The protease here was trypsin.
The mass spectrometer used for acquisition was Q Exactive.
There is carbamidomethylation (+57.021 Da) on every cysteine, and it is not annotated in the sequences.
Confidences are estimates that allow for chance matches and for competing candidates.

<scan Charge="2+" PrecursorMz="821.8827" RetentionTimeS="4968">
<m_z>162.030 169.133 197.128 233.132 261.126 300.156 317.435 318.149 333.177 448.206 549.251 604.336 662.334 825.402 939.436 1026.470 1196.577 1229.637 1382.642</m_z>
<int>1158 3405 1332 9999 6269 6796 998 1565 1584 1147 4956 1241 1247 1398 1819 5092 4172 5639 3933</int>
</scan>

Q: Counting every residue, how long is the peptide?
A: It has 15 residues.

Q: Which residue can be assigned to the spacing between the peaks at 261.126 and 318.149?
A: A residue mass of 57.021, that of glycine (G), matches the observed gap of 57.023.

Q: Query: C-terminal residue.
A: Lysine, written K.

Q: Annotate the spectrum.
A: 197.128 b(2)-CH4SO | 233.132 a(2) | 261.126 b(2) | 300.156 internal-LGE | 318.149 b(3) | 333.177 y(3) | 448.206 y(4) | 549.251 y(5) | 662.334 y(6) | 825.402 y(7) | 939.436 y(8) | 1026.470 y(9) | 1196.577 y(11) | 1382.642 y(13)

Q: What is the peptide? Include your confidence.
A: M[Oxidation]LGEGLSNYLTDGEK
Reliability: very strong, 99%
Also possible: none